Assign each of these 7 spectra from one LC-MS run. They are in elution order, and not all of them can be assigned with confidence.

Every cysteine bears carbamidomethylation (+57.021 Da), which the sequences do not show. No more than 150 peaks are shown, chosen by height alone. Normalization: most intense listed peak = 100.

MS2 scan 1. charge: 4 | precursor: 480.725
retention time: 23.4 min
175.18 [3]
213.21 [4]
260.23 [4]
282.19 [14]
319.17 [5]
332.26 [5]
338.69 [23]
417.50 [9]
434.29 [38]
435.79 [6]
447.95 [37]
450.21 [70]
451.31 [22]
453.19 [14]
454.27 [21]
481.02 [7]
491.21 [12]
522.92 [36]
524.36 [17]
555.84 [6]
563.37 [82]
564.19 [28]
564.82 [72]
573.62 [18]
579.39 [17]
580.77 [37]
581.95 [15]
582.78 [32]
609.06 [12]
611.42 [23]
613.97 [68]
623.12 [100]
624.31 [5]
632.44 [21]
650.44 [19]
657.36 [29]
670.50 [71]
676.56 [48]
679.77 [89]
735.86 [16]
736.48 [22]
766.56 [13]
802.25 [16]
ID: KCHTCQN[+0.9840]GGTVILMDGK (0.85) or KCHTCQ[+0.9840]NGGTVILMDGK (0.05)
Chemical formula: C77H130N24O27S3
Precursor neutral mass: 1918.871 Da
Residues whose order the peaks leave open: K1-G9, D15-K17
Peak labels for the first candidate: y5++ at 282.19, y3+ at 319.17, y6++ at 338.69, y4+ at 450.21, y4+ isotope at 451.31, b13+++ at 491.21, b9++ at 522.92, y5+ at 563.37, y5+ isotope at 564.19, b10++ at 573.62, b11-H2O++ at 613.97, b11++ at 623.12, y6+ at 676.56, b12++ at 679.77, b13++ at 735.86

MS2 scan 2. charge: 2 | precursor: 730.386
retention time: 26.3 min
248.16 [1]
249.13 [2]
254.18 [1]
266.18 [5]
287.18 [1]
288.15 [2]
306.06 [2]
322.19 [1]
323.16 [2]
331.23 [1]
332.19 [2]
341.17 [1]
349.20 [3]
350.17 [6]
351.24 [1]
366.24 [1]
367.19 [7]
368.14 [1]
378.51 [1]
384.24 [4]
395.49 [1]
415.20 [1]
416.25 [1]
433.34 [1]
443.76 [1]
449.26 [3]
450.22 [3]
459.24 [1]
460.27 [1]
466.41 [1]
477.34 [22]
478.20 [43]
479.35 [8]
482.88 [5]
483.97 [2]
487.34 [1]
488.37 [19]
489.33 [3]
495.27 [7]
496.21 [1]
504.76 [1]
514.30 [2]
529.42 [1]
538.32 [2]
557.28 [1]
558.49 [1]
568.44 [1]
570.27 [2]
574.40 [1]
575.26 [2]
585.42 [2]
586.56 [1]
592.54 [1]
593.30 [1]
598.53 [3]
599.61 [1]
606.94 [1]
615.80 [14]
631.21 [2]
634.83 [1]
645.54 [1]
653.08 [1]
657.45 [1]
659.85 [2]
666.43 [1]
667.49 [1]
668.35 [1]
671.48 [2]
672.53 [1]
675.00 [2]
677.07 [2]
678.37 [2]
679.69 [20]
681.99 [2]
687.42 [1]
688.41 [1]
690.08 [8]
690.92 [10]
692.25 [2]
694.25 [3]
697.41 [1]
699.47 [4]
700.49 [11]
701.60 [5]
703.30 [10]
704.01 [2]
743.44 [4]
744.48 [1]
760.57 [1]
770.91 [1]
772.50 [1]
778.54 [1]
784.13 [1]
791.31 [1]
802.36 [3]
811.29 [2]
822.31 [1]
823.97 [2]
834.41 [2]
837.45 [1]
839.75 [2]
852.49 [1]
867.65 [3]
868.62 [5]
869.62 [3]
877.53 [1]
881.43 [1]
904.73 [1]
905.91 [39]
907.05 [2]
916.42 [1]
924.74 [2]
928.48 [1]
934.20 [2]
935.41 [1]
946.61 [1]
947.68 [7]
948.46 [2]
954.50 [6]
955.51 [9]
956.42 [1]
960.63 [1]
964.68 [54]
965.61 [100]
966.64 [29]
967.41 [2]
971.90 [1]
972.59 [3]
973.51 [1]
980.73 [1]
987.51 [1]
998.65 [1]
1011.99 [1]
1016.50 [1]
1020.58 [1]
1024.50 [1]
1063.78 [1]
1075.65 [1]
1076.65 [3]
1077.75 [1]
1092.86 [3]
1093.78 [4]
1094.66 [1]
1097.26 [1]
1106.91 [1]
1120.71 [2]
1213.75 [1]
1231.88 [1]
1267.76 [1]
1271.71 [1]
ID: QTHQPPAPN[+0.9840]SLIR (0.99)
Chemical formula: C63H102N20O20
Precursor neutral mass: 1458.757 Da
Residues whose order the peaks leave open: Q1-T2, P6-A7, P8-N9, S10-R13
Peak labels: b3-H2O+ at 349.20, b3-NH3+ at 350.17, b3-NH3+ isotope at 351.24, b3+ at 367.19, b3+ isotope at 368.14, y3-NH3+ at 384.24, b4-H2O+ at 477.34, b4-NH3+ at 478.20, b4-NH3+ isotope at 479.35, y4+ at 488.37, y4+ isotope at 489.33, b4+ at 495.27, b4+ isotope at 496.21, y5-H2O+ at 585.42, y5-H2O+ isotope at 586.56, y11++ at 615.80, b6-H2O+ at 671.48, y6+ at 700.49, y6+ isotope at 701.60, b7-NH3+ at 743.44, b7-NH3+ isotope at 744.48, y8+ at 868.62, y8+ isotope at 869.62, y9-H2O+ at 947.68, b9-H2O+ at 954.50, b9-NH3+ at 955.51, b9-NH3+ isotope at 956.42, y9+ at 965.61, y9+ isotope at 966.64, b9+ at 972.59, b9+ isotope at 973.51, y10-NH3+ at 1076.65, y10-NH3+ isotope at 1077.75, y10+ at 1093.78, y10+ isotope at 1094.66

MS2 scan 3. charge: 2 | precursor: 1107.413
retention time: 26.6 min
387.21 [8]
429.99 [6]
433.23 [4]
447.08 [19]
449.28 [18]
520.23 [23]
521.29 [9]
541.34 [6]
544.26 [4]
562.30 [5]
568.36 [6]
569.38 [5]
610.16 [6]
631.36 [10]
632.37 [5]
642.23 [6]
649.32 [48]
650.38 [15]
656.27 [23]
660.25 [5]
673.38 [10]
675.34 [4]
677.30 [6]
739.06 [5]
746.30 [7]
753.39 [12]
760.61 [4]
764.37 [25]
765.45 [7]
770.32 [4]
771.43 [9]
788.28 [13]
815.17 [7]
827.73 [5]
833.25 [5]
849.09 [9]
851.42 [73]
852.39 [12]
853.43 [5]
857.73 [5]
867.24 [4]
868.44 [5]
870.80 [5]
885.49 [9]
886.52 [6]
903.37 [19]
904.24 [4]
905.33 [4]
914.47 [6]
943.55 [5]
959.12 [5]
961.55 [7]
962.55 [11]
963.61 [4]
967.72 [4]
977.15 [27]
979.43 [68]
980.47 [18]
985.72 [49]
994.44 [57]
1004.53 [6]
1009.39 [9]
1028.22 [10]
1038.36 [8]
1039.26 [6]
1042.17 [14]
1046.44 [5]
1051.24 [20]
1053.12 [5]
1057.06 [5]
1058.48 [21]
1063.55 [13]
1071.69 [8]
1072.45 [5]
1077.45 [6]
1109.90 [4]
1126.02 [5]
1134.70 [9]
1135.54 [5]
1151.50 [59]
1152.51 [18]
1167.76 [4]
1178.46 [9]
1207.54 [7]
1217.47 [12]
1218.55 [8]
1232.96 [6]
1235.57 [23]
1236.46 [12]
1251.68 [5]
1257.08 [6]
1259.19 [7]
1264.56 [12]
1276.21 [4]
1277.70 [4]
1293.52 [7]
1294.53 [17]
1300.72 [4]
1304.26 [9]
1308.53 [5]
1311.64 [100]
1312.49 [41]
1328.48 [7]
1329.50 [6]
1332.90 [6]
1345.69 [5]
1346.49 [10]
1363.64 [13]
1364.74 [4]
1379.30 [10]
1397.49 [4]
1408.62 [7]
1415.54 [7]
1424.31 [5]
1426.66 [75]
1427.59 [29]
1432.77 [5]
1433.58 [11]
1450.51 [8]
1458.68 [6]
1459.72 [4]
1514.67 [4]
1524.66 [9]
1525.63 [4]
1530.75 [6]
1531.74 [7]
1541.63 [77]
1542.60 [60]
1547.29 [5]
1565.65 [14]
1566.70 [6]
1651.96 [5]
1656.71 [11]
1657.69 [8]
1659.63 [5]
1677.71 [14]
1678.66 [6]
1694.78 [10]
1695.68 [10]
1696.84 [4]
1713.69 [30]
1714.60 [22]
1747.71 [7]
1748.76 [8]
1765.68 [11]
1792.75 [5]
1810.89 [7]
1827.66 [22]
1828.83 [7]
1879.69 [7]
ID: LLCNGDN[+0.9840]DCGDQSDEANCR (0.98)
Chemical formula: C81H128N28O39S3
Precursor neutral mass: 2212.811 Da
Residues whose order the peaks leave open: G10-D11, C18-R19
Peak labels: b3+ at 387.21, y3+ at 449.28, y4+ at 520.23, y4+ isotope at 521.29, b5-NH3+ at 541.34, y5-H2O+ at 631.36, y5+ at 649.32, y5+ isotope at 650.38, b6-NH3+ or y11++ at 656.27, b6+ at 673.38, y6+ at 764.37, y6+ isotope at 765.45, b7-H2O+ at 770.32, b7-NH3+ or y13++ at 771.43, b7+ at 788.28, y7+ at 851.42, y7+ isotope at 852.39, b8-H2O+ at 885.49, b8+ at 903.37, b8+ isotope at 904.24, y8-H2O+ at 961.55, y8+ at 979.43, y8+ isotope at 980.47, y17++ at 994.44, b9-NH3+ at 1046.44, y18++ at 1051.24, b9+ at 1063.55, y9-NH3+ at 1077.45, y10+ at 1151.50, y10+ isotope at 1152.51, a11+ at 1207.54, b11-H2O+ at 1217.47, b11+ at 1235.57, b11+ isotope at 1236.46, y11-H2O+ at 1293.52, y11-NH3+ at 1294.53, y11+ at 1311.64, y11+ isotope at 1312.49, b12-NH3+ at 1346.49, b12+ at 1363.64, b12+ isotope at 1364.74, y12-H2O+ at 1408.62, y12+ at 1426.66, y12+ isotope at 1427.59, b13-NH3+ at 1433.58, b13+ at 1450.51, y13-NH3+ at 1524.66, y13-NH3+ isotope at 1525.63, y13+ at 1541.63, y13+ isotope at 1542.60, b14+ at 1565.65, b14+ isotope at 1566.70, y14+ at 1656.71, y14+ isotope at 1657.69, b15-NH3+ at 1677.71, b15-NH3+ isotope at 1678.66, b15+ at 1694.78, y15+ at 1713.69, y15+ isotope at 1714.60, b16-H2O+ at 1747.71, b16-NH3+ at 1748.76, b16+ at 1765.68, y16+ at 1827.66, y16+ isotope at 1828.83, b17+ at 1879.69

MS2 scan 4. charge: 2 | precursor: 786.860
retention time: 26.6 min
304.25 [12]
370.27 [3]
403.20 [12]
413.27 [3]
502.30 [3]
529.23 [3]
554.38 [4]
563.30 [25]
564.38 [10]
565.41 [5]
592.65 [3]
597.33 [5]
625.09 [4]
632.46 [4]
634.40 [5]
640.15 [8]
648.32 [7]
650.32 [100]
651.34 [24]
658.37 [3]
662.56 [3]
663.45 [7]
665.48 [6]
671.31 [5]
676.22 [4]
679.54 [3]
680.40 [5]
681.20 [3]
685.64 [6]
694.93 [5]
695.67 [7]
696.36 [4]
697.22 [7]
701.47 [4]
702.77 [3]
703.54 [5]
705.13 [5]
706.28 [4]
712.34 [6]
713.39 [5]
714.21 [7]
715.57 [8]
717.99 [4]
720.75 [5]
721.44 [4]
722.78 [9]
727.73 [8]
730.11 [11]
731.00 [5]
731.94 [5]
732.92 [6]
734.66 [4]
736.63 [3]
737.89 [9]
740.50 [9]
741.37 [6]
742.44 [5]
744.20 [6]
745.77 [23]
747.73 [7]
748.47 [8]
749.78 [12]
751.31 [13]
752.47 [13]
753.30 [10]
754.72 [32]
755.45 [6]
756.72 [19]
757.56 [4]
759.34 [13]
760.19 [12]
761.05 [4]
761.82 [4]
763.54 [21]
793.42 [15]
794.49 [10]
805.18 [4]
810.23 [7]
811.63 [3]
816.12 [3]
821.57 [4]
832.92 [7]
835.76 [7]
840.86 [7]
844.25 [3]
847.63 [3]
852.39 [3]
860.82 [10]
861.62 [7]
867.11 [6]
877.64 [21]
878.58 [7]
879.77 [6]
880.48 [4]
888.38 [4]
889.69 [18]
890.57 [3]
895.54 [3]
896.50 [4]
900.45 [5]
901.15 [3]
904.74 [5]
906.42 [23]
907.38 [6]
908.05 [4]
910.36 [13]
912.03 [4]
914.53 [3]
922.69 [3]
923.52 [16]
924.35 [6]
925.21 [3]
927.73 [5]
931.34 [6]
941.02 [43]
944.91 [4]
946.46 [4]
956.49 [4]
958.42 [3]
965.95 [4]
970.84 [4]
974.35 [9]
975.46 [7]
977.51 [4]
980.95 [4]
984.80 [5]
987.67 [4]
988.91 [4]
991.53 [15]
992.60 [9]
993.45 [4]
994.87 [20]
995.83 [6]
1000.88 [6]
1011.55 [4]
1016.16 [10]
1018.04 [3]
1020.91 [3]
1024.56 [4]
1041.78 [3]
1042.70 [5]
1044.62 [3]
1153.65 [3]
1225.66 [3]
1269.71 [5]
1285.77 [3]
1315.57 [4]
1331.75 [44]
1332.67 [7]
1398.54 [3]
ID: LQN[-17.0265]NENNISCVER (0.40) or LQNN[-17.0265]ENNISCVER (0.35)
Precursor neutral mass: 1571.705 Da
Peak labels for the first candidate: y2+ at 304.25, y3+ at 403.20, a5+ at 554.38, y4+ at 563.30, y5+ at 650.32, y5+ isotope at 651.34, b6+ at 696.36, y6+ at 763.54, b7-NH3+ at 793.42, y7+ at 877.64, y7+ isotope at 878.58, b8-NH3+ at 906.42, b8-NH3+ isotope at 907.38, b8+ at 923.52, b8+ isotope at 924.35, y8+ at 991.53, b11+ at 1269.71, y11+ at 1331.75, y11+ isotope at 1332.67

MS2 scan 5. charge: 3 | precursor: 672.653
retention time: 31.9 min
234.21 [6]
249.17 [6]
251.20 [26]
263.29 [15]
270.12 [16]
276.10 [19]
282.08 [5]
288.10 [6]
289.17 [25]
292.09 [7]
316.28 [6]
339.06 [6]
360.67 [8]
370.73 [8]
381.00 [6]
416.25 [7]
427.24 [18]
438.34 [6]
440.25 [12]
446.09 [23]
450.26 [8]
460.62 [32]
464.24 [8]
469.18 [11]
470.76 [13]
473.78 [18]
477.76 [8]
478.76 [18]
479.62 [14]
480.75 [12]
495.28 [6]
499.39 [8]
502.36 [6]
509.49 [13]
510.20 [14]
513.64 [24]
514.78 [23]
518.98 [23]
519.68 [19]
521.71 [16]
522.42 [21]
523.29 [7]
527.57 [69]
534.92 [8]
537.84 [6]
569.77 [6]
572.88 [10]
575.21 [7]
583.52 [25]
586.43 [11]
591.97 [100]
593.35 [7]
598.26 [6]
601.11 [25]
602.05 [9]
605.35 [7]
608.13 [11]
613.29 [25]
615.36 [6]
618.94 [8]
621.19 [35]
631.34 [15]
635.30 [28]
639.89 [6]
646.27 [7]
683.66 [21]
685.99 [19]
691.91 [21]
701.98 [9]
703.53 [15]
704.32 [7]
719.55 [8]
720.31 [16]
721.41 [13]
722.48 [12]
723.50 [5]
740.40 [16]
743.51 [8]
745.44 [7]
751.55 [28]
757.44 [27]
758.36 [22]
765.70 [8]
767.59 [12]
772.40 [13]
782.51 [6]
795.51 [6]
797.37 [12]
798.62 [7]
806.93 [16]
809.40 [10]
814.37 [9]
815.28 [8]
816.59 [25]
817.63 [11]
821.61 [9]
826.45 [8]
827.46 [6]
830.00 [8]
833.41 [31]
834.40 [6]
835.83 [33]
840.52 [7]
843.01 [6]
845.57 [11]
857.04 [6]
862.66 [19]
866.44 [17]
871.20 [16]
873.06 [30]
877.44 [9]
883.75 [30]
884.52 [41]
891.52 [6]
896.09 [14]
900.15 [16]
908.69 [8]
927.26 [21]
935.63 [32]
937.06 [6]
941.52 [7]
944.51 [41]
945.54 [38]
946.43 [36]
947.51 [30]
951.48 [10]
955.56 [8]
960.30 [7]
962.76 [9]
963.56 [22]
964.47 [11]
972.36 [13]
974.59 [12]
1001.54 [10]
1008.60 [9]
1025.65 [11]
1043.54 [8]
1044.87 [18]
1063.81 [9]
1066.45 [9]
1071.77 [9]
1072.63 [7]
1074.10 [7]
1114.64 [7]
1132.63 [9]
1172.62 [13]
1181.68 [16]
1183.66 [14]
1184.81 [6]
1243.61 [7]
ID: no peptide assigned
Precursor neutral mass: 2014.937 Da

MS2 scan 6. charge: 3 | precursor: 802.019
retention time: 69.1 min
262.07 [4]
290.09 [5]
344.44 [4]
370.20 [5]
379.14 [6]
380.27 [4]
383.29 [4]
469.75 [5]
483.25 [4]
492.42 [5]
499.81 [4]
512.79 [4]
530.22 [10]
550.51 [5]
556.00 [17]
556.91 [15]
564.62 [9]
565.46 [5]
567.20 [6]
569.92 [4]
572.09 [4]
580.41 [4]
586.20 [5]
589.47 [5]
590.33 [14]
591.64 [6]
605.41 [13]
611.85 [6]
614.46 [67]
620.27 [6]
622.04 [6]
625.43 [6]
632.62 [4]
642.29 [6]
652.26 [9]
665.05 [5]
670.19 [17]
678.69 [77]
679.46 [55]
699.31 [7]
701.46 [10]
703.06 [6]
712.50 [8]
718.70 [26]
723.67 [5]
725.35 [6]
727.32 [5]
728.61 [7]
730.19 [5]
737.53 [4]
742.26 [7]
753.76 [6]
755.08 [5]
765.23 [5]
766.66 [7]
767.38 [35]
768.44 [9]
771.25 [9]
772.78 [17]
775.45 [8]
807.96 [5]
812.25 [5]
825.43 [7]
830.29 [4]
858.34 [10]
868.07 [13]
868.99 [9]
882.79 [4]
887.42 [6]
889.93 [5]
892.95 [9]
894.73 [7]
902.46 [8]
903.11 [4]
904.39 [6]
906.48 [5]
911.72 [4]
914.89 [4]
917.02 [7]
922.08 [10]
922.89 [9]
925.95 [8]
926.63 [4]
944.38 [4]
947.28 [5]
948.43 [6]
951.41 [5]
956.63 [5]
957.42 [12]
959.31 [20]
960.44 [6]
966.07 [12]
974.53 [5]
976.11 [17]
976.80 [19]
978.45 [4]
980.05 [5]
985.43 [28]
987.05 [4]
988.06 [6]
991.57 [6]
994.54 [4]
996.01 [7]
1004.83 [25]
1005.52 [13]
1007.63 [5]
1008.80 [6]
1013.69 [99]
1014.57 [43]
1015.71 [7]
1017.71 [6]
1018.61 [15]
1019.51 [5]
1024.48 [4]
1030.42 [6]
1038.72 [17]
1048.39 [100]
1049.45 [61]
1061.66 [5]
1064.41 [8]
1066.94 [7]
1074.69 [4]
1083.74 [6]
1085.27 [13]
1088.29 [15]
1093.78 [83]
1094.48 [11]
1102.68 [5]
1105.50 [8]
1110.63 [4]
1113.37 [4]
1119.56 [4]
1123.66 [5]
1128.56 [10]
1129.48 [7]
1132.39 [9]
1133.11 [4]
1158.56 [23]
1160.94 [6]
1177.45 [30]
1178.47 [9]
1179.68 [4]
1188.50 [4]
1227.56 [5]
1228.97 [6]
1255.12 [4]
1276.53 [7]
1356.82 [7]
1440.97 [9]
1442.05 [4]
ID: HQPQEFPTYVEPTNDEICEA (0.90)
Chemical formula: C104H150N26O38S
Precursor neutral mass: 2403.035 Da
Residues whose order the peaks leave open: H1-E5, P7-Y9, T13-I17, E19-A20
Peak labels: y3+ at 379.14, b9++ at 564.62, b10-H2O++ at 605.41, b10++ at 614.46, b5+ at 620.27, b11++ at 678.69, b6+ at 767.38, b6+ isotope at 768.44, y8+ at 951.41, b17++ at 1013.69, y9+ at 1048.39, y9+ isotope at 1049.45, b18++ at 1093.78, b9+ at 1128.56, b9+ isotope at 1129.48, y10+ at 1177.45, y10+ isotope at 1178.47, b10+ at 1227.56, y11+ at 1276.53

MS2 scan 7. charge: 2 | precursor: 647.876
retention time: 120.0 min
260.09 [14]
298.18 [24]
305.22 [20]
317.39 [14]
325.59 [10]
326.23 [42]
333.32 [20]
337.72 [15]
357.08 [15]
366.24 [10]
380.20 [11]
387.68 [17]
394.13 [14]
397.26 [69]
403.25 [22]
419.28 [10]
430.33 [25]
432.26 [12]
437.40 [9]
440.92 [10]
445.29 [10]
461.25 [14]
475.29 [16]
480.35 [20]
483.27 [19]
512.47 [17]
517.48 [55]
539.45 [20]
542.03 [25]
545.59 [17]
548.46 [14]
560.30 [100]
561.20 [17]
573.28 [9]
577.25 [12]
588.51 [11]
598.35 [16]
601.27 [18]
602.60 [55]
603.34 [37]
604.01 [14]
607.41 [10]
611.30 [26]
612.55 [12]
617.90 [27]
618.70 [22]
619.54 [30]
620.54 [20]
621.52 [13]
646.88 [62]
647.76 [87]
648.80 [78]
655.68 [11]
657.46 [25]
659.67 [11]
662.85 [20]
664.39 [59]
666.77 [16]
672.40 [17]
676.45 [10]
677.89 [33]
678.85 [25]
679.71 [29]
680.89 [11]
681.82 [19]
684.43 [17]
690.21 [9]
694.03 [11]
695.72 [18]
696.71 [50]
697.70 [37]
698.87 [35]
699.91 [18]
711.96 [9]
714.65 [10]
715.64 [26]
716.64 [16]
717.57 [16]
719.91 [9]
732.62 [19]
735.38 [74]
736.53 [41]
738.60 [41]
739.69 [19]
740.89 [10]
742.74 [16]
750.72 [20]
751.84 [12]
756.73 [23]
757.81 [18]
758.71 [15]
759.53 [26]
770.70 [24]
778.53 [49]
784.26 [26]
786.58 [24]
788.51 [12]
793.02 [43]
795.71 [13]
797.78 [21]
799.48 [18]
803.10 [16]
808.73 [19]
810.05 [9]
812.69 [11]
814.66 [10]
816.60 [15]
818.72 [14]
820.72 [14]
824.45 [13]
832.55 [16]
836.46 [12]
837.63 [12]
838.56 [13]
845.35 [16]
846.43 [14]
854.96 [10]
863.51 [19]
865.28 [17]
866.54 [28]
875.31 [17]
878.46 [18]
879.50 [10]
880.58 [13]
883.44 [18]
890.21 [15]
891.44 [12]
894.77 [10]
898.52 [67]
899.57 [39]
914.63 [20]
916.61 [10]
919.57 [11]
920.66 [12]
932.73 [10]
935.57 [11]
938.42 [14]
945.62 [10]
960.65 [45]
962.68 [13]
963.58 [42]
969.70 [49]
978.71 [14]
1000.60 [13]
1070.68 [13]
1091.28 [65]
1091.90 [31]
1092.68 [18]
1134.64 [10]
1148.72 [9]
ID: [+27.9949]-ALLAYAFSLLGK (0.90)
Chemical formula: C63H99N13O16
Precursor neutral mass: 1293.737 Da
Residues whose order the peaks leave open: A1-L3, L9-G11
Peak labels: a3+ at 298.18, b3+ at 326.23, b4+ at 397.26, y4+ at 430.33, y5+ at 517.48, b5+ at 560.30, b5+ isotope at 561.20, y6+ at 664.39, y7+ at 735.38, y7+ isotope at 736.53, b7+ at 778.53, y8+ at 898.52, y8+ isotope at 899.57, y9+ at 969.70, b11+ at 1148.72

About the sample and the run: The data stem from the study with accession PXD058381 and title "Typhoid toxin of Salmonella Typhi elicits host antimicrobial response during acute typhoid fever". Sample: Homo sapiens. Plasma immunodepleted of 14 abundant proteins (MARS-14), acetone precipitated, S-Trap trypsin digestion; nanoLC (125 min gradient, C18) on Orbitrap Elite, label-free quantification with MaxQuant. Conditions of this sample: material: blood plasma, immunodepleted of 14 abundant proteins. The proteins had been digested by trypsin. Instrument: LTQ Orbitrap Elite; fragmentation: CID. Low-resolution MS/MS; allow 0.5 m/z on fragment masses.